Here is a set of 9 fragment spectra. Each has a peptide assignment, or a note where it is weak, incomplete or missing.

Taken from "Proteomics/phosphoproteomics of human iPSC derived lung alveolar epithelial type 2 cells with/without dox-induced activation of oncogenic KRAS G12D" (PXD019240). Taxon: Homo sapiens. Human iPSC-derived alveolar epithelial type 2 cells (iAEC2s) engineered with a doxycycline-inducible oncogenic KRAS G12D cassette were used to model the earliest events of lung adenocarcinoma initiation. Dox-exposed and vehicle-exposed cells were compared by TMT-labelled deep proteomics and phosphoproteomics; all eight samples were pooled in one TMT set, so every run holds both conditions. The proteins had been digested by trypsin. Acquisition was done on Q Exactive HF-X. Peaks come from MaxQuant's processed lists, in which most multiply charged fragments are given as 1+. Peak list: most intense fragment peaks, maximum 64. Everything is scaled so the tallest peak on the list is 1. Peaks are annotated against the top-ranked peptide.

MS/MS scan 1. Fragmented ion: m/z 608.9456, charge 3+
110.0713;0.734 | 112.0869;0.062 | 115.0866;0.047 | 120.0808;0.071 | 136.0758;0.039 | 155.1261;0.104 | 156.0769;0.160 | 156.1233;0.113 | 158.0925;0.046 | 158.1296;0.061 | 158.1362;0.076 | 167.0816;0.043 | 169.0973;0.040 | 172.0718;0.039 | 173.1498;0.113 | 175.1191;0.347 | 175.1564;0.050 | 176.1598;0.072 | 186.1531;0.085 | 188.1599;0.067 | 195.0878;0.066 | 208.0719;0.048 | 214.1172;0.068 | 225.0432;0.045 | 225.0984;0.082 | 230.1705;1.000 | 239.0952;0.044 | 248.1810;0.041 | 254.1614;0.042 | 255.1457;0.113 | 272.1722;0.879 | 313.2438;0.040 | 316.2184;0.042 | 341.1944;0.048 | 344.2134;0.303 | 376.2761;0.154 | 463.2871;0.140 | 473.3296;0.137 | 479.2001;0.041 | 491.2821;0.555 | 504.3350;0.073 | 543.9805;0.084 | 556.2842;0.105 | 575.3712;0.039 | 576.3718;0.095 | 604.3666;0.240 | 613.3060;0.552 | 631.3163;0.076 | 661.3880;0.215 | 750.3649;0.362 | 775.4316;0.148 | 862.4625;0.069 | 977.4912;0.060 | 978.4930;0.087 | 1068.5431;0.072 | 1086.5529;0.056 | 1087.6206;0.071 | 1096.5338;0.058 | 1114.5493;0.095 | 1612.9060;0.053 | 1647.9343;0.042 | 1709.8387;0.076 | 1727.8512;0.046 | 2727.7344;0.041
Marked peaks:
mz,ion
175.12,y1 +R
272.17,y2 +P
344.21,b1 +[+229.1629]-N
491.28,b2 +F
604.37,b3 +I
661.39,b4 +G
775.43,b5 +N
862.46,b6 +S
158.09,y1-NH3
254.16,y2-H2O
255.15,y2-NH3
341.19,y3-H3PO4
556.28,y5-H3PO4
613.31,y6-H3PO4
750.36,y7-H3PO4
1096.53,b8-NH3
316.22,a1
463.29,a2
576.37,a3
172.07,int. GN
195.09,int. HG
110.07,Imm-H
112.09,Imm-R-NH3
120.08,Imm-F
230.17,whole tag
Peptide matches:
1. [+229.1629]-NFIGNSNHGSQS[+79.9663]PR with an M+1 precursor (likely)

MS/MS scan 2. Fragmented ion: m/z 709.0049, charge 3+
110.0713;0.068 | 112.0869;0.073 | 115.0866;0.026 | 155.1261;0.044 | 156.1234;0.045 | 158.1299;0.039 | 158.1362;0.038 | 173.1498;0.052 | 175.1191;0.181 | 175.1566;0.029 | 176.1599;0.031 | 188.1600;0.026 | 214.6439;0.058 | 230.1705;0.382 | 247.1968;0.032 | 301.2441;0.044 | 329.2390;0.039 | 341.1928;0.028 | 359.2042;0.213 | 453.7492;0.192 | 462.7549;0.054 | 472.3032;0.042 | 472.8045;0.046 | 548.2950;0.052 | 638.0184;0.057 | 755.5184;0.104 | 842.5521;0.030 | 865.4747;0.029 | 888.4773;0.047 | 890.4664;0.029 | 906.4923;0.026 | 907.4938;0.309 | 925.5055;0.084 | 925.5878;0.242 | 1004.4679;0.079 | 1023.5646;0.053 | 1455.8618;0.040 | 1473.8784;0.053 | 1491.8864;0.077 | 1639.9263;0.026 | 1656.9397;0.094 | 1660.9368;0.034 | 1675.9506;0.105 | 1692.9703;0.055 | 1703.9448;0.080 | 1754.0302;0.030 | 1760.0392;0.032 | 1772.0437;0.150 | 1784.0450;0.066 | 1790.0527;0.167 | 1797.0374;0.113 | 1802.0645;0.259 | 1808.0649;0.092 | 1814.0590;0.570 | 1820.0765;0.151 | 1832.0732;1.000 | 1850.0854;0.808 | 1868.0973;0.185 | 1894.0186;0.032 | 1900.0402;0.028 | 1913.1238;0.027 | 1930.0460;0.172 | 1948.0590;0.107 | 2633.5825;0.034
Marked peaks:
mz,ion
175.12,y1 +R
359.20,y3 +PS
1004.47,y8
329.24,b1 +[+229.1629]-V
341.19,y3-H2O
906.49,y8-H3PO4
453.75,y8-H3PO4++
755.52,b3-H3PO4
842.55,b4-H3PO4
1023.56,b5-H3PO4
301.24,a1
112.09,Imm-R-NH3
230.17,whole tag
Peptide matches:
1. [+229.1629]-VK[+229.1629]S[+79.9663]ST[+79.9663]PPRQS[+79.9663]PSR (toss-up)
2. [+229.1629]-VK[+229.1629]SS[+79.9663]T[+79.9663]PPRQS[+79.9663]PSR (long shot)
Too few site-determining ions to place the modification firmly.

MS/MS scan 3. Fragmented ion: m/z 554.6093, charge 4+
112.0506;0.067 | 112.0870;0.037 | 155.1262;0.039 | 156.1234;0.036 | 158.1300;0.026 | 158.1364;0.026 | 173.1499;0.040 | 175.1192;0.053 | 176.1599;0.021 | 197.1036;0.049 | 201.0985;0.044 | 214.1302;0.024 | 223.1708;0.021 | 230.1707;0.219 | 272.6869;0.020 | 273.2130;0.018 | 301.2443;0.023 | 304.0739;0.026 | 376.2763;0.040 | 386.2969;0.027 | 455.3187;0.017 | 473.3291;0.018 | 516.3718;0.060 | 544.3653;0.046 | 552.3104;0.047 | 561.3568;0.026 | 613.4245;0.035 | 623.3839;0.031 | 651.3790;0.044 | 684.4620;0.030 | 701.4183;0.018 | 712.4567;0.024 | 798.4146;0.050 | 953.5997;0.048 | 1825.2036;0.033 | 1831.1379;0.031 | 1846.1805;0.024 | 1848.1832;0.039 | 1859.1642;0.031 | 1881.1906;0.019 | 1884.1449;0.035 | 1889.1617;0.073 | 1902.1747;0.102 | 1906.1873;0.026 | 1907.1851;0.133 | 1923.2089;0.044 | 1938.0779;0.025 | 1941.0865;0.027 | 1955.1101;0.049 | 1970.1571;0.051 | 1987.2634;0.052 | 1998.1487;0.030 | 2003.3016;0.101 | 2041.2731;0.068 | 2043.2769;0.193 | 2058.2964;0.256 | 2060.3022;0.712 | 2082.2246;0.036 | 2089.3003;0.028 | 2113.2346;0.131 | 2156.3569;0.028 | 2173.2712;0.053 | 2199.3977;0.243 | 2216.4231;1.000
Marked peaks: none made
Peptide matches: not identified

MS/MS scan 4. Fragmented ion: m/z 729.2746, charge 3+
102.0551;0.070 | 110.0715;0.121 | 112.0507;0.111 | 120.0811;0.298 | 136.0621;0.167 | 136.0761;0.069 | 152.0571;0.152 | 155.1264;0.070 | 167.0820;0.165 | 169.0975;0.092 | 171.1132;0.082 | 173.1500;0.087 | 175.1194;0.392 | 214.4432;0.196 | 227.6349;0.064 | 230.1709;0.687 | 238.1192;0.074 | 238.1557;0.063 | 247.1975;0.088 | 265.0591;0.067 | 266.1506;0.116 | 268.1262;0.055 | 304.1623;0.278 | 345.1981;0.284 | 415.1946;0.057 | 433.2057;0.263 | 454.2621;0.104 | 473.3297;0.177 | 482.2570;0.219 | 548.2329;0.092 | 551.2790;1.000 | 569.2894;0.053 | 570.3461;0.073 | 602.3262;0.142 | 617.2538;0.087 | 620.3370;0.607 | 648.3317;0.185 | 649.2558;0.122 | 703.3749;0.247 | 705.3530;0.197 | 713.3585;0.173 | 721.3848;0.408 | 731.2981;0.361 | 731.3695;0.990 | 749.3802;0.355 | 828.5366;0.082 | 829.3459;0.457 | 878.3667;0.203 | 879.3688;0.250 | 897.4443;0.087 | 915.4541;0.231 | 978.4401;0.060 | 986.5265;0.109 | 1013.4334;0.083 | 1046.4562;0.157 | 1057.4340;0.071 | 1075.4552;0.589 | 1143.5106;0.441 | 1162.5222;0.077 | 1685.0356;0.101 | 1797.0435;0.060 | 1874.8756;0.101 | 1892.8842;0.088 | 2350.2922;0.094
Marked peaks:
mz,ion
175.12,y1 +R
304.16,y2 +E
433.21,y3 +E
548.23,y4 +D
345.20,b1 +[+229.1629]-D
482.26,b2 +H
649.26,b3 +S[+79.9663]
415.19,y3-H2O
617.25,y5-H3PO4
731.30,y6-H3PO4
878.37,y7-H3PO4
551.28,b3-H3PO4
648.33,b4-H3PO4
749.38,b5-H3PO4
829.35,b5-H2O
1013.43,b7-H3PO4
454.26,a2
102.06,Imm-E
110.07,Imm-H
120.08,Imm-F
230.17,whole tag
Peptide matches:
1. [+229.1629]-DHS[+79.9663]PTPS[+79.9663]VFNS[+79.9663]DEER (likely)
2. [+229.1629]-DHSPT[+79.9663]PS[+79.9663]VFNS[+79.9663]DEER (long shot)
3. [+229.1629]-DHS[+79.9663]PT[+79.9663]PSVFNS[+79.9663]DEER (long shot)
Too few site-determining ions to place the modification firmly.

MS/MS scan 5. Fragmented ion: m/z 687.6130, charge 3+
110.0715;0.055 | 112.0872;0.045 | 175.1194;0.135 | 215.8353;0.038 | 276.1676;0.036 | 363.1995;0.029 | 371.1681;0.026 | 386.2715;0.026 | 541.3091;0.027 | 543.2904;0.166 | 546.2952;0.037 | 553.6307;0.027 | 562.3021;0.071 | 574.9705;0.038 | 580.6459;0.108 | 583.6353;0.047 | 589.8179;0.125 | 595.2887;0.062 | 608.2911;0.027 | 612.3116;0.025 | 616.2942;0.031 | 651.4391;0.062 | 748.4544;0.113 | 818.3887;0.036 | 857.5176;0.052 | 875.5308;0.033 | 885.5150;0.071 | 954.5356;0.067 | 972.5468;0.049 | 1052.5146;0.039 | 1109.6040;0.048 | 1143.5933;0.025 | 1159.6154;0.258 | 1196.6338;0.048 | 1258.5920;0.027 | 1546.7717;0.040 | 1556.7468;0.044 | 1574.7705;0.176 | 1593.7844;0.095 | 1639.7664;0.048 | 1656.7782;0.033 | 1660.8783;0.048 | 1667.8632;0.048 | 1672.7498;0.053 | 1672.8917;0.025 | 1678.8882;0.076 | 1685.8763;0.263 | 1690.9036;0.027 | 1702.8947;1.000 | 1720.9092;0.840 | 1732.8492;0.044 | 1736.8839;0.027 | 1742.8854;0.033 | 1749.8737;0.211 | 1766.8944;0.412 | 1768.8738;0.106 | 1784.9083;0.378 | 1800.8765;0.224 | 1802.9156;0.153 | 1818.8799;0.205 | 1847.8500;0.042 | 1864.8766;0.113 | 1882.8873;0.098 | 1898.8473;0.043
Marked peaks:
mz,ion
175.12,y1 +R
276.17,y2 +T
363.20,y3 +S
386.27,b1 +[+229.1629]-R
543.29,y5-CH4SO
748.45,b4-H3PO4
885.52,b5-H3PO4
1052.51,b6-H3PO4
595.29,b7-H3PO4++
651.44,a3
110.07,Imm-H
112.09,Imm-R-NH3
Peptide matches:
1. [+229.1629]-RRHS[+79.9663]HS[+79.9663]HS[+79.9663]PM[+15.9949]STR (likely)

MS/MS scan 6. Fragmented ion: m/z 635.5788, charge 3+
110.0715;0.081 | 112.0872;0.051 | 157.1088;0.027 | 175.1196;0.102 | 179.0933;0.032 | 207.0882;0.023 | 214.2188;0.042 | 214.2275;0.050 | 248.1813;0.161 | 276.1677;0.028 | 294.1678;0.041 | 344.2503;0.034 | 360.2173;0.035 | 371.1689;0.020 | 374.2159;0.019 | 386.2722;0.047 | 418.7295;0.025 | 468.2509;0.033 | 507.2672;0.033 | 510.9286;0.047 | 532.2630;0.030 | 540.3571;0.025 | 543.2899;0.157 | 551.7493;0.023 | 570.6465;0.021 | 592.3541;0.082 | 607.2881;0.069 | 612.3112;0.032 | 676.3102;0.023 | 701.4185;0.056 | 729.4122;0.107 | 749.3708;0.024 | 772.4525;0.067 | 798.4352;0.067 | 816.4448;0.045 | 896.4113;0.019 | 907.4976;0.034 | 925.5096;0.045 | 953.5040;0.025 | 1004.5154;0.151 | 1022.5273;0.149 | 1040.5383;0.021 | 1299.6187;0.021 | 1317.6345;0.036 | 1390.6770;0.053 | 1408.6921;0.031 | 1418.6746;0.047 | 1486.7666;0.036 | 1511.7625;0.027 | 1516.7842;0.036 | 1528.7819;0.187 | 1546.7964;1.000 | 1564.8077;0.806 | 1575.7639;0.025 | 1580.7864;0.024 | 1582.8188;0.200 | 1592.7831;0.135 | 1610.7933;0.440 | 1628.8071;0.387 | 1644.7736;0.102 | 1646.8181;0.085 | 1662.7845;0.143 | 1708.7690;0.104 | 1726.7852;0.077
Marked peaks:
mz,ion
175.12,y1 +R
276.17,y2 +T
607.29,y5 +PM[+15.9949]S
386.27,b1 +[+229.1629]-R
157.11,y1-H2O
543.29,y5-CH4SO
676.31,y6-H3PO4
592.35,b3-H3PO4
729.41,b4-H3PO4
896.41,b5-H3PO4
110.07,Imm-H
112.09,Imm-R-NH3
Peptide matches:
1. [+229.1629]-RHS[+79.9663]HS[+79.9663]HS[+79.9663]PM[+15.9949]STR (likely)

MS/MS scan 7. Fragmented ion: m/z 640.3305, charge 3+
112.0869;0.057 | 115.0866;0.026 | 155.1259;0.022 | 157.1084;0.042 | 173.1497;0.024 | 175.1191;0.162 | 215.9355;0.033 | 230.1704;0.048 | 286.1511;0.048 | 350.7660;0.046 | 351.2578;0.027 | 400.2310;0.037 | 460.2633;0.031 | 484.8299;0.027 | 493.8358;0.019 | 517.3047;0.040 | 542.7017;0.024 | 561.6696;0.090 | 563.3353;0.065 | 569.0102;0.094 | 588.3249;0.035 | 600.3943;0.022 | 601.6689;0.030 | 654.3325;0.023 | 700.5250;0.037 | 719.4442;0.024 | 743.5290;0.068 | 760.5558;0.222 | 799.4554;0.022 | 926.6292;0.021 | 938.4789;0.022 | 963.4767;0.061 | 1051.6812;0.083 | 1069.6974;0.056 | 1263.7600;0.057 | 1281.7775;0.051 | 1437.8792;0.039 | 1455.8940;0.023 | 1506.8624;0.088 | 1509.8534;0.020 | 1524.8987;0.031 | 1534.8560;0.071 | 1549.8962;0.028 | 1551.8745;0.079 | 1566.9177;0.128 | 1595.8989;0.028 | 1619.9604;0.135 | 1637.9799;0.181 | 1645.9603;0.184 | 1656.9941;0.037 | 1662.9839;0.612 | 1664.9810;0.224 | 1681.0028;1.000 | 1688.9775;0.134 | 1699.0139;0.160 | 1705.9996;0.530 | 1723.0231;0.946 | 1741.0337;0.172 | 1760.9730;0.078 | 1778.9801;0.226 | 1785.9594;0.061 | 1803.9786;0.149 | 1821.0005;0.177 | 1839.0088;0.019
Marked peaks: none made
Peptide matches: unassigned

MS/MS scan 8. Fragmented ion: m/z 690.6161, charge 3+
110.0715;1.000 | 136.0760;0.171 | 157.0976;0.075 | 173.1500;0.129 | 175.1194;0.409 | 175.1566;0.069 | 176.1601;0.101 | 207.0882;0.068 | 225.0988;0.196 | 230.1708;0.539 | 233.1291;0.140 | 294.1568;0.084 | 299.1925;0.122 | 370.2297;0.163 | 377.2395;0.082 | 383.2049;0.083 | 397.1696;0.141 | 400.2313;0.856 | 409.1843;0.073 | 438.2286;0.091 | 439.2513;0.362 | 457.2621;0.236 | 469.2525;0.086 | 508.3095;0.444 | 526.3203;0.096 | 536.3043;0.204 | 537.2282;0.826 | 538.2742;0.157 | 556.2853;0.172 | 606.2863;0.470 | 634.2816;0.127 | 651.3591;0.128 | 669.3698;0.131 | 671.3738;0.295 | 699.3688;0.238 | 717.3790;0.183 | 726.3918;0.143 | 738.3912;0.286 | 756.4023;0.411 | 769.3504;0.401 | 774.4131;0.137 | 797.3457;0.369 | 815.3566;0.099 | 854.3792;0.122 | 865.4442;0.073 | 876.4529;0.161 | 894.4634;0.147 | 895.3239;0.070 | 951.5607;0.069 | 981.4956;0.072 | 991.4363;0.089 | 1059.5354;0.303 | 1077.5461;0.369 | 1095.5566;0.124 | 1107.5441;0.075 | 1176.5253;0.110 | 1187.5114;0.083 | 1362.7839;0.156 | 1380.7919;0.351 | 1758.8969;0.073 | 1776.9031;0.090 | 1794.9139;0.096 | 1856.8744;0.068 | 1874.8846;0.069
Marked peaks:
mz,ion
175.12,y1 +R
400.23,y3 +PQ
854.38,y7
991.44,y8 +H
397.17,b1 +[+229.1629]-S[+79.9663]
895.32,b5
383.20,y3-NH3
469.25,y4-H3PO4
556.29,y5-H3PO4
669.37,y6-H3PO4
756.40,y7-H3PO4
1077.55,y10-H3PO4
370.23,b2-H3PO4
537.23,b3-H3PO4
634.28,b4-H3PO4
797.35,b5-H3PO4
207.09,int. SH-H2O
225.10,int. SH
409.18,int. PSHS
110.07,Imm-H
136.08,Imm-Y
230.17,whole tag
Peptide matches:
1. [+229.1629]-S[+79.9663]AS[+79.9663]PYPSHSLSS[+79.9663]PQR (likely)
2. [+229.1629]-S[+79.9663]ASPY[+79.9663]PSHSLSS[+79.9663]PQR (long shot)
Too few site-determining ions to place the modification firmly.

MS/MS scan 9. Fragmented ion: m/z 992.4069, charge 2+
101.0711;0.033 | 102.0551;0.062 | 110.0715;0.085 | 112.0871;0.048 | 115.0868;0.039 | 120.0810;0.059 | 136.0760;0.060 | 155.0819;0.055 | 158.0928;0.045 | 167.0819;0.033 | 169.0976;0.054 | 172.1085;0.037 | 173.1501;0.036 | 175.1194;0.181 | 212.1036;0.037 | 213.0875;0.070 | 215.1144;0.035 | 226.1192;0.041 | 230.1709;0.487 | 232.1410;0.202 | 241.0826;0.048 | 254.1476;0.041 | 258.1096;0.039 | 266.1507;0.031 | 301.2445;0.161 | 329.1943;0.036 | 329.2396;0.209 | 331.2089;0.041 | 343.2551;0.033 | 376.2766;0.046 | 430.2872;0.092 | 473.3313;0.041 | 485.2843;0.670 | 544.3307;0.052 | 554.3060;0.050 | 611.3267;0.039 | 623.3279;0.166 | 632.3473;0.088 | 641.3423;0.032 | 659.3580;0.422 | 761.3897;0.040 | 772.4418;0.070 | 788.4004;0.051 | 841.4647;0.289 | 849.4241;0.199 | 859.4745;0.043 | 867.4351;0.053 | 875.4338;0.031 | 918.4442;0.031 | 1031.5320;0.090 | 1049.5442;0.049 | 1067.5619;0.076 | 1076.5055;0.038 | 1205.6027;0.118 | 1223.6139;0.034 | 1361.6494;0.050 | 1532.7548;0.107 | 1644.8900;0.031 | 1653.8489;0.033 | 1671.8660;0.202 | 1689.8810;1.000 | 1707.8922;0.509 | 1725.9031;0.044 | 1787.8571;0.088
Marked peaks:
mz,ion
175.12,y1 +R
232.14,y2 +G
331.21,y3 +V
485.28,y5 +PG
329.24,b1 +[+229.1629]-V
430.29,b2 +T
544.33,b3 +N
659.36,b4 +D
772.44,b5 +I
158.09,y1-NH3
215.11,y2-NH3
554.31,y6-H3PO4
641.34,b4-H2O
841.46,b6-H3PO4
1067.56,b8-H3PO4
301.24,a1
102.06,Imm-E
112.09,Imm-R-NH3
230.17,whole tag
Peptide matches:
1. [+229.1629]-VTNDIS[+79.9663]PES[+79.9663]S[+79.9663]PGVGR (likely)